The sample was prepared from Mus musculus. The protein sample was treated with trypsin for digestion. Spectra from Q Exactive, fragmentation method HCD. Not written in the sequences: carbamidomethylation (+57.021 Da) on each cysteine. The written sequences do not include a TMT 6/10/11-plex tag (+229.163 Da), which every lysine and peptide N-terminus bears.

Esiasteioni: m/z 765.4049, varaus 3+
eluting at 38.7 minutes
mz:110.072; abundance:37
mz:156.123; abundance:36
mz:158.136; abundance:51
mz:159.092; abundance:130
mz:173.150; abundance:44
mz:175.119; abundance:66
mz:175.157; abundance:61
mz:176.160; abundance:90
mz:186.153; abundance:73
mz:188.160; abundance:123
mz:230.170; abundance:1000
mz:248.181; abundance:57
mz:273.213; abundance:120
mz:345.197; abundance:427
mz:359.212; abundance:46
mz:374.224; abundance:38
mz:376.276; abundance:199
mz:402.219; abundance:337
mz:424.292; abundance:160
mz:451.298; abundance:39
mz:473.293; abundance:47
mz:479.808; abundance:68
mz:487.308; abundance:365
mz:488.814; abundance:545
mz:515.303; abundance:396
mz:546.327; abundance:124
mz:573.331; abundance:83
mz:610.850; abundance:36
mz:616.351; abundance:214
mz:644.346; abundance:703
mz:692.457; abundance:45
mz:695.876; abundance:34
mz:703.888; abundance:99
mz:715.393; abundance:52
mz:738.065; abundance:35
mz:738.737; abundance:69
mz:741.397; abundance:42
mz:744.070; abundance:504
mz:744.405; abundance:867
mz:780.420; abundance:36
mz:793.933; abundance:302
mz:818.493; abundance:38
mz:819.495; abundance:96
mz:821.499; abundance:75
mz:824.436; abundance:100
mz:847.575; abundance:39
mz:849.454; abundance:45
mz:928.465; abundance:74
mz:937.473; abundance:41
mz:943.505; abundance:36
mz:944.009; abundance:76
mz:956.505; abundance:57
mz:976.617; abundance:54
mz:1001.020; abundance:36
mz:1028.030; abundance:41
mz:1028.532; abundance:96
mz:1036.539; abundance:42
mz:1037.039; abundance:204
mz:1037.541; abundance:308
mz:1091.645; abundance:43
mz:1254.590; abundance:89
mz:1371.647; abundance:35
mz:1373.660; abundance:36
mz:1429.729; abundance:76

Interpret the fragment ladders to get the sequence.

The precursor is at m/z 765.4049, its charge is 3+, and its neutral mass is 2293.193 Da.

Reading the y ions from the C-terminus, with water plus a proton (19.018) as the start:
y1 376.276: +357.258 = K(+229.16)
y3 847.575: +471.299 = a mass that would fit K(+229.16) + N
y4 976.617: +129.042 = E
y5 1091.645: +115.028 = D
MH+ minus the last y ion: 1202.56 = residues not identified by this step

The b series is read from the N-terminus and starts from a proton (1.007):
b1 345.197: +344.190 = D with the terminal +229.16
b2 402.219: +57.022 = G
b3 515.303: +113.084 = L/I
b4 644.346: +129.043 = E
b5 741.397: +97.051 = P

From b 741.397, y 1091.645 and the neutral mass: 462.17 = residues not identified by this step

Putting the steps together: DGLEP<462.17>DE<471.299>K. This is not a full sequence. L = Leu or Ile.

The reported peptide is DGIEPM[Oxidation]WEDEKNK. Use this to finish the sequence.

The gap of 462.17 is M[Oxidation]WE, calculated 462.157.
The gap of 471.299 is K[TMT6plex]N, calculated 471.301.
Whole peptide: calculated 2293.187 Da, measured 2293.193.

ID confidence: 99%
Identified fragments:
ion	m/z
imm(W)	159.092
cleaved tag	230.170
b(1)	345.197
a(2)	374.224
y(1)	376.276
b(2)	402.219
y(3) 2+	424.292
y(2)-NH3	473.293
y(4)-H2O 2+	479.808
a(3)	487.308
y(4) 2+	488.814
b(3)	515.303
y(5) 2+	546.327
y(6) 2+	610.850
a(4)	616.351
b(4)	644.346
y(7) 2+	703.888
b(5)	741.397
parent-CH4SO 3+	744.070
parent-CH4SO 3+ isotope	744.405
b(6)-CH4SO	824.436
y(3)	847.575
y(4)	976.617
y(5)	1091.645
b(9)-CH4SO	1254.590